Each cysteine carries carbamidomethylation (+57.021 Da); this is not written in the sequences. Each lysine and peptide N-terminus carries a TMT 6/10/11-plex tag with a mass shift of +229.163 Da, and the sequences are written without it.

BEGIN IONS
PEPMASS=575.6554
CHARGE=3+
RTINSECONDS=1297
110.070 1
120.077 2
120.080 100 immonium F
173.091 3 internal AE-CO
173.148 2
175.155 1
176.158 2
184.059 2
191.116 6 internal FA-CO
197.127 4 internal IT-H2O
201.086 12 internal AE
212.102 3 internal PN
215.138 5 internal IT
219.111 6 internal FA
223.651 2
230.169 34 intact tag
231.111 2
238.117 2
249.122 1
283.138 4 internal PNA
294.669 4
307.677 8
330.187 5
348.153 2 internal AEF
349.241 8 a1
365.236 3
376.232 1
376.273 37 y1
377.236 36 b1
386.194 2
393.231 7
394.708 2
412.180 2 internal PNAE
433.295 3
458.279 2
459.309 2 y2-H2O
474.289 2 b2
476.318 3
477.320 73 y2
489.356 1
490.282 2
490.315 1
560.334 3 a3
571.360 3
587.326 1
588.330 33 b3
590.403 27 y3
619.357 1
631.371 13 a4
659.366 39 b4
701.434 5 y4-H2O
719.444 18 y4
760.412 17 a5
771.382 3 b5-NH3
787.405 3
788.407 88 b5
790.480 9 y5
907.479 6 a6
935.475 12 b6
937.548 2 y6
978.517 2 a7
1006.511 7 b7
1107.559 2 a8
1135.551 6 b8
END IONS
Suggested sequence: FPNAEFAEITK
Match confidence: firm, 99%
Mods: only the fixed ones; Chemical formula: C75[13C]8H127N15[15N]2O22; Mass error: -6.2 ppm; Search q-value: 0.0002; Order not shown by the fragments: none

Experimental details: Digestion was done with trypsin. The experiment used HCD for fragmentation.